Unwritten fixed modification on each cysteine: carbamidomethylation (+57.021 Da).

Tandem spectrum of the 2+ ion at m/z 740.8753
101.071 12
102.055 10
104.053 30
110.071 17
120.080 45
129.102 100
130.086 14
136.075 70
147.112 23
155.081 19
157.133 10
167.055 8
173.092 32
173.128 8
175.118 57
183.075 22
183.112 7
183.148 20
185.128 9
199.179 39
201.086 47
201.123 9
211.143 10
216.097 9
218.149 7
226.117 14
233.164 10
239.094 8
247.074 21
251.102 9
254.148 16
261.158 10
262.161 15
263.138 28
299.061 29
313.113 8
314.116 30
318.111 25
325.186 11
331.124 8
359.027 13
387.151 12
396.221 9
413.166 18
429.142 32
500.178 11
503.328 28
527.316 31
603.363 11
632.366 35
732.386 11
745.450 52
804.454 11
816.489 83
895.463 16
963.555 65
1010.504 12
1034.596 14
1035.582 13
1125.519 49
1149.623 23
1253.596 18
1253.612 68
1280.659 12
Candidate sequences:
- EAMDAFAIESLKR, high
Formula: C64H105N17O21S
Calculated mass: 1479.7392 Da
Explained intensity: 47%
Cleavages seen: 9 of 12
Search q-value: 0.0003
Observed mass: 1479.736 Da
Residues whose order the peaks leave open: E1-A2, S10-K12
Peaks accounted for: a1 = 102.06, Imm-M = 104.05, Imm-F = 120.08, internal AI-CO = 157.13, a2 = 173.09, internal SL-CO = 173.13, y1 = 175.12, b2-H2O = 183.08, internal SL-H2O = 183.11, internal AI = 185.13, b2 = 201.09, internal SL = 201.12, internal MD = 247.07, b3-H2O = 314.12, internal AMD = 318.11, b4-H2O = 429.14, b5-H2O = 500.18, y4 = 503.33, y5 = 632.37, y6 = 745.45, y7 = 816.49, y8 = 963.56, y9 = 1034.60, y10 = 1149.62, y11 = 1280.66

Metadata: The peptides result from digestion with trypsin. Which instrument? Q Exactive. Where isotope peaks gave a fragment's charge, it was converted to its singly charged m/z.